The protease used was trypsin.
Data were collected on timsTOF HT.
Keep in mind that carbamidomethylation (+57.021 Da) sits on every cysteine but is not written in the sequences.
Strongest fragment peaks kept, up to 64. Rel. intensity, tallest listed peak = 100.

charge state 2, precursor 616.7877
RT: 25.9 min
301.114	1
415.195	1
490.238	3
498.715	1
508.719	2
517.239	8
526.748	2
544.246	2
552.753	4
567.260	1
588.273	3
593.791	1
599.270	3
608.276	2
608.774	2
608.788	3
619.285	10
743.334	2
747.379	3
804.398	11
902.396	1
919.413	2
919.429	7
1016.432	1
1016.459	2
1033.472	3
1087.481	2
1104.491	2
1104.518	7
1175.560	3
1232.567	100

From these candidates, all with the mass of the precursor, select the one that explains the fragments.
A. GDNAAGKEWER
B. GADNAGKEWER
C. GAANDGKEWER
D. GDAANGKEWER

Candidate C. Counting the matched b and y ions gives 7 for A, 9 for B, 12 for C and 7 for D.

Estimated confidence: firm
Peak assignments: internal AND 301.114; internal NDGK 415.195; y3+ 490.238; y8-NH3++ 508.719; y8++ 517.239; y9-NH3++ 544.246; y9++ 552.753; y10++ 588.273; parent-NH3++ 608.276; parent-NH3++ isotope 608.774; y4+ 619.285; b8+ 743.334; y5+ 747.379; y6+ 804.398; y7-NH3+ 902.396; y7+ 919.429; y8-NH3+ 1016.432; y8+ 1033.472; y9-NH3+ 1087.481; y9+ 1104.518; y10+ 1175.560; parent+ 1232.567